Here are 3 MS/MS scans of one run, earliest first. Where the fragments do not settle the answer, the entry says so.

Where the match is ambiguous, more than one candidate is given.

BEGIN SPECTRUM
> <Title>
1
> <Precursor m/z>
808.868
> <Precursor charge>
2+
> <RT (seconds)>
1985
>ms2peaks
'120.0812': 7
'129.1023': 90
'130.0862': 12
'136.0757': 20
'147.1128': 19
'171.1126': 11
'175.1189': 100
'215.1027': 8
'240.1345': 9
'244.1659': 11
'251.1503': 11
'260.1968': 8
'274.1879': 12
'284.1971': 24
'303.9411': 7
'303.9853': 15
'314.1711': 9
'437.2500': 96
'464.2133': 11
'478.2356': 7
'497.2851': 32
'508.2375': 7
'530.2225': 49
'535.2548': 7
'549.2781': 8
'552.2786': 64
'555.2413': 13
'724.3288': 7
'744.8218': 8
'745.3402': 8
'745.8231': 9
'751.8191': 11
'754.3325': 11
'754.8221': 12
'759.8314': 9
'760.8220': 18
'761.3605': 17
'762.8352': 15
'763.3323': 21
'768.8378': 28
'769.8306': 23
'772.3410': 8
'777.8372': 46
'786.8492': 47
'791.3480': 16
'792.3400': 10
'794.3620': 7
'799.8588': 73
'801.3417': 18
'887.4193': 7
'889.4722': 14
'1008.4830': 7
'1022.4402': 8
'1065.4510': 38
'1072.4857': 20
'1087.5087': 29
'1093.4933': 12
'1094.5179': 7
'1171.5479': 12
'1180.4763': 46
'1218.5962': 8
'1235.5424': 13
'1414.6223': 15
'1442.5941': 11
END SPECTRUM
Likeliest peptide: KTYDSYLGDDYVR with a sodium ion in place of a proton (+21.982 Da); the site is not settled (0.90)
Assigned peaks: 136.0757 [imm(Y)], 175.1189 [y1], 274.1879 [y2], 437.2500 [y3], 508.2375 [b4], 535.2548 [y4-NH3], 552.2786 [y4], 555.2413 [y9++], 744.8218 [y12++], 799.8588 [p-H2O++], 1022.4402 [y8], 1065.4510 [b9], 1180.4763 [b10], 1414.6223 [a12], 1442.5941 [b12]

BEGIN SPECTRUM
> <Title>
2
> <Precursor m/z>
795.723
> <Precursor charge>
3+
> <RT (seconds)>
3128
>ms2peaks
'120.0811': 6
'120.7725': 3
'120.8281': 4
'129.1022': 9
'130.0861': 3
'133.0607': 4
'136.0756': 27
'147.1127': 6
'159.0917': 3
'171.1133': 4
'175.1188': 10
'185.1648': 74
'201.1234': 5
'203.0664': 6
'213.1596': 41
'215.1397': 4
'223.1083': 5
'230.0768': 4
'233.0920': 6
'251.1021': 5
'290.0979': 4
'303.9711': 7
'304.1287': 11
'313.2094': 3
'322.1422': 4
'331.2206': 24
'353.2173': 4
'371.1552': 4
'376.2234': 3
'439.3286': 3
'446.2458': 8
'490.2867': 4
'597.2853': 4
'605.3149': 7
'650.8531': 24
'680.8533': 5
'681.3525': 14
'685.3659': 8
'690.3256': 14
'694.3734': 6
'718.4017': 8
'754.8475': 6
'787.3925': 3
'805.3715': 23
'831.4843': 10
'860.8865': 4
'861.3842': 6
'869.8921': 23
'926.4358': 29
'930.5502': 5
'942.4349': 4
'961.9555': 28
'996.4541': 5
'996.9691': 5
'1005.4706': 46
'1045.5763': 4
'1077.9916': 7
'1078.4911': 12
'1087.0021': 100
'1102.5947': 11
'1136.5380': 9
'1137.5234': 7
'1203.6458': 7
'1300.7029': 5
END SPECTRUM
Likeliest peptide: N(deam)GSLQSLSVGSSPVGSEISMQYR with an M+1 precursor (0.15) or NGSLQSLSVGSSPVGSEISMQYR with an M+2 precursor (0.05) or anything else (0.80)
Assigned peaks (first sequence): 136.0756 [imm(Y)], 175.1188 [y1], 597.2853 [y4], 926.4358 [y7], 996.4541 [y8-NH3]

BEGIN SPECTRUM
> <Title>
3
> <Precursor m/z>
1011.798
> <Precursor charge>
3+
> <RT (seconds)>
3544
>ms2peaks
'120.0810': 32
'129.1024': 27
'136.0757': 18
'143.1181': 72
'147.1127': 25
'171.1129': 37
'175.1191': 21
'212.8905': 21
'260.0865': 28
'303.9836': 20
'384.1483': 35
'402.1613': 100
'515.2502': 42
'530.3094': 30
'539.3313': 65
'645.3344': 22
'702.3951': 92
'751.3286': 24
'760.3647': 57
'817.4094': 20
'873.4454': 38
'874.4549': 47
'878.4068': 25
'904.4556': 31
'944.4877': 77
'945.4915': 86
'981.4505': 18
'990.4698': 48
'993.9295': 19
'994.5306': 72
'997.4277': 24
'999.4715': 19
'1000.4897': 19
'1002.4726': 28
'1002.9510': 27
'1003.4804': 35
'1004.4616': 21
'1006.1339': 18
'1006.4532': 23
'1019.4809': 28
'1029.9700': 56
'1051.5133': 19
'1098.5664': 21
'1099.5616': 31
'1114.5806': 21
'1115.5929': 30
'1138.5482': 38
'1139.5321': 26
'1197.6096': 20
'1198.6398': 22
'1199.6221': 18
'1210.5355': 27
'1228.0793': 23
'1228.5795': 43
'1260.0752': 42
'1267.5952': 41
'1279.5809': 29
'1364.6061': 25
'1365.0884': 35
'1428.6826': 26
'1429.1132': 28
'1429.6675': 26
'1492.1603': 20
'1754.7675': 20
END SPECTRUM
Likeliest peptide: SGDAAIVDM(ox)VPGKPMC(cam)VESFSDYPPLGR, carrying a sodium ion in place of a proton (+21.982 Da) at an undetermined site (0.80) or anything else (0.20)
Assigned peaks: 120.0810 [imm(F)], 136.0757 [imm(Y)], 175.1191 [y1], 260.0865 [b3], 384.1483 [b5-H2O], 402.1613 [b5], 515.2502 [b6], 539.3313 [y5], 702.3951 [y6], 751.3286 [b8], 817.4094 [y7], 904.4556 [y8], 990.4698 [p-CH4SO+++], 997.4277 [b10], 1006.1339 [p-NH3+++], 1051.5133 [y9], 1138.5482 [y10], 1210.5355 [y21++], 1228.0793 [y22-CH4SO++], 1228.5795 [y22-CH4SO++ iso1], 1260.0752 [y22++], 1267.5952 [y11], 1279.5809 [b13], 1754.7675 [y15]

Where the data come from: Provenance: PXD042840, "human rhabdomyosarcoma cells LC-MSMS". Origin (species): Homo sapiens. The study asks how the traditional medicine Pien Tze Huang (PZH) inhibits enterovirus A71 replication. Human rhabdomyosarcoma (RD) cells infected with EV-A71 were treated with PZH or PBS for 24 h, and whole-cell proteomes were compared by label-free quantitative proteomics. Sample details: strain: RD cell line; EV-A71 strain H; material: cells; medium: DMEM with 2% FBS; treatment: EV-A71 infection + Pien Tze Huang; dose: 20 µg/mL Pien Tze Huang; MOI 0.01; time: 24 h. The protease used was trypsin. Spectra were recorded on Q Exactive HF using HCD fragmentation.